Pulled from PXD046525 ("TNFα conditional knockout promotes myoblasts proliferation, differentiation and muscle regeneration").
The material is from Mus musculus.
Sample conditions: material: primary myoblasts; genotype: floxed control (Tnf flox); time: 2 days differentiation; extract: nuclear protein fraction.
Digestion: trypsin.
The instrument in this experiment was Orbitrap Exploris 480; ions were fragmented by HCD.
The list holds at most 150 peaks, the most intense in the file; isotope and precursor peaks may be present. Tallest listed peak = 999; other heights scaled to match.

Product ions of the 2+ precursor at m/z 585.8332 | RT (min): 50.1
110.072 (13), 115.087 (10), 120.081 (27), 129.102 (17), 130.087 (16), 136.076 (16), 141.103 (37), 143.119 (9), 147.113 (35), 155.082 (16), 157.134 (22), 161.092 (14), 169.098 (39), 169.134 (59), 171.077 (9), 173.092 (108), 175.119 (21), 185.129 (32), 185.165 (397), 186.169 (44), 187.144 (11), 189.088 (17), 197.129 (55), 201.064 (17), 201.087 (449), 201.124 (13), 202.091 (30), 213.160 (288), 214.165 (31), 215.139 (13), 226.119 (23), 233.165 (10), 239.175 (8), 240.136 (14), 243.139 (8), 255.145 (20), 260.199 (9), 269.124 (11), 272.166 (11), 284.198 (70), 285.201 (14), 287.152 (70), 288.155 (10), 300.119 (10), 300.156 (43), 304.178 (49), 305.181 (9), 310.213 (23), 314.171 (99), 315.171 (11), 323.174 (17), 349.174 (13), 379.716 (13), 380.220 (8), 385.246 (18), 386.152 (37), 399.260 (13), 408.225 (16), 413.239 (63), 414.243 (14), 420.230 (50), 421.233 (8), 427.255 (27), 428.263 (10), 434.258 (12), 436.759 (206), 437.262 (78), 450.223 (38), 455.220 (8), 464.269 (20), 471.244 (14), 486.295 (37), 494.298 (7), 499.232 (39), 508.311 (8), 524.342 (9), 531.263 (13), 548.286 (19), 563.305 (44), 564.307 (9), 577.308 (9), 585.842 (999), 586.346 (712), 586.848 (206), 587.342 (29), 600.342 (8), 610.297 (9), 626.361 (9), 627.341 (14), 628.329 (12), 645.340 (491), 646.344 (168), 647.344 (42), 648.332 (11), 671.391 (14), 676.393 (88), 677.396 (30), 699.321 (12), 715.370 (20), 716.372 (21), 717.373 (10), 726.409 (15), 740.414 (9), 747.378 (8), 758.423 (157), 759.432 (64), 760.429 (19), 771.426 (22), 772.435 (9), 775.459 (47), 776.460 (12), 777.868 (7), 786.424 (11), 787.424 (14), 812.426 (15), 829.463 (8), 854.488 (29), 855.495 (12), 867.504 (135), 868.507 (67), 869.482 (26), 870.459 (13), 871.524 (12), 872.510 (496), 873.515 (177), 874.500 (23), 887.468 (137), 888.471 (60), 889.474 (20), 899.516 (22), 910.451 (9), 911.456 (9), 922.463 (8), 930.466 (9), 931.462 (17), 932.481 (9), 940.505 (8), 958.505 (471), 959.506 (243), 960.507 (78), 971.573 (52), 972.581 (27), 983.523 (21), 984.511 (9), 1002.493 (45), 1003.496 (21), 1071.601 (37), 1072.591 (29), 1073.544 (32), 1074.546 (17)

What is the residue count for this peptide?
A total of 10 residues.

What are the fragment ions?
y1-18 (129.102) | y1-17 (130.087) | y1 (147.113) | int. LA-28 (157.134) | int. AE-28 (173.092) | int. LA (185.129) | a2 (185.165) | a2 iso1 (186.169) | int. AE (201.087) | int. AE iso1 (202.091) | b2 (213.160) | b2 iso1 (214.165) | int. PQ (226.119) | y2 (260.199) | b3 (284.198) | b3 iso1 (285.201) | int. LAE (314.171) | y5^2+ (323.174) | y6^2+ (379.716) | y6^2+ iso1 (380.220) | a4 (385.246) | int. PQC(+57.02) (386.152) | b4 (413.239) | b4 iso1 (414.243) | y3 (420.230) | y3 iso1 (421.233) | int. LAEL (427.255) | y8-17^2+ (471.244) | int. LPQC(+57.02) (499.232) | b5-18 (508.311) | y4-17 (531.263) | y4 (548.286) | y5 (645.340) | y5 iso1 (646.344) | y5 iso2 (647.344) | y6 (758.423) | y6 iso1 (759.432) | y6 iso2 (760.429) | y7 (887.468) | y7 iso1 (888.471) | y7 iso2 (889.474) | y8 (958.505) | y8 iso1 (959.506) | y8 iso2 (960.507)

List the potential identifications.
1. VLAELPQC(+57.02)LK, probability 99%

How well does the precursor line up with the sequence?
A theoretical m/z of 585.8312 puts the error at +3.4 ppm.

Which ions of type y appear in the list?
y1, y2, y3, y4, y5, y6, y7 and y8.

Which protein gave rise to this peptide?
Ras-related protein Rab-34 (Rab34, Q64008), residues 12 to 21 (other genes whose proteins hold it: 1).